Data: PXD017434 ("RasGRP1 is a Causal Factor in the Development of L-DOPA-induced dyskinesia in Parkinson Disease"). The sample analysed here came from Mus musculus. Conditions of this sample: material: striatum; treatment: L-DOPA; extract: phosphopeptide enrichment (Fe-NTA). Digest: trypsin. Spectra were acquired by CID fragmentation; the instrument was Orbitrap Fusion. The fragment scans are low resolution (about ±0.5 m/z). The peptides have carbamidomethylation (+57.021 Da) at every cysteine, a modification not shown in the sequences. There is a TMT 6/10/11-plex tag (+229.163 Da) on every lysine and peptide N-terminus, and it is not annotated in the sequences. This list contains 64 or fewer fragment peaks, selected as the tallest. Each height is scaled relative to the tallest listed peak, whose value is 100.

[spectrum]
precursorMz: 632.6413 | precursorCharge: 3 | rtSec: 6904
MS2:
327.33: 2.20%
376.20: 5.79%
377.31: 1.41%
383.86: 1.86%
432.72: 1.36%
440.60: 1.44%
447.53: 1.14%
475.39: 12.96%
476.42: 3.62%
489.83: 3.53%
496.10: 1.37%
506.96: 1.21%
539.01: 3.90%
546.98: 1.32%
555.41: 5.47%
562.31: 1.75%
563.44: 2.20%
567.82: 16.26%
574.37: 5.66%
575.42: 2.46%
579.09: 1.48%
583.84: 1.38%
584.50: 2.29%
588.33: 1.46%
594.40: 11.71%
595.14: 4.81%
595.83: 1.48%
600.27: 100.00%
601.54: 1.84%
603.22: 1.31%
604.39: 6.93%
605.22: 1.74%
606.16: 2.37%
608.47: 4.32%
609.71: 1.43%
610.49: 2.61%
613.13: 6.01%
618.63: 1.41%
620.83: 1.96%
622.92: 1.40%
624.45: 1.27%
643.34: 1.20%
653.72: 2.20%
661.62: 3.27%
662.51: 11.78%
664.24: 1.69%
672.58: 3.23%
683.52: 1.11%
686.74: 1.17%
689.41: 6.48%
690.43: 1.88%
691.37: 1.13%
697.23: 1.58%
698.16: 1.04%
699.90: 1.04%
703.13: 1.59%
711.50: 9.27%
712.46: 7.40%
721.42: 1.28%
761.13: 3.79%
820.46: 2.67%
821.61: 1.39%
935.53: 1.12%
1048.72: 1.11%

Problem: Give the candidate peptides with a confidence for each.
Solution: S(ph)RES(ph)LNMDVVK
Reliability: confident
Could also be: none

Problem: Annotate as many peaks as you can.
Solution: {"y2": 475.39, "y2 13C": 476.42, "b6-H3PO4 2+": 489.83, "b7-H3PO4 2+": 555.41, "y3": 574.37, "y3 13C": 575.42, "prec-H3PO4 3+": 600.27, "b7 2+": 604.39, "b9-H3PO4 2+": 662.51, "y4": 689.41, "y4 13C": 690.43, "b9 2+": 711.50, "y5": 820.46, "y5 13C": 821.61}

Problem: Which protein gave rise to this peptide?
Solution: Kinesin light chain 1 (Klc1, O88447), residues 520 to 530.

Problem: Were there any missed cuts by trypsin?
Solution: Cleavage did not occur after R2; the total is 1.

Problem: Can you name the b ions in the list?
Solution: b7 and b9.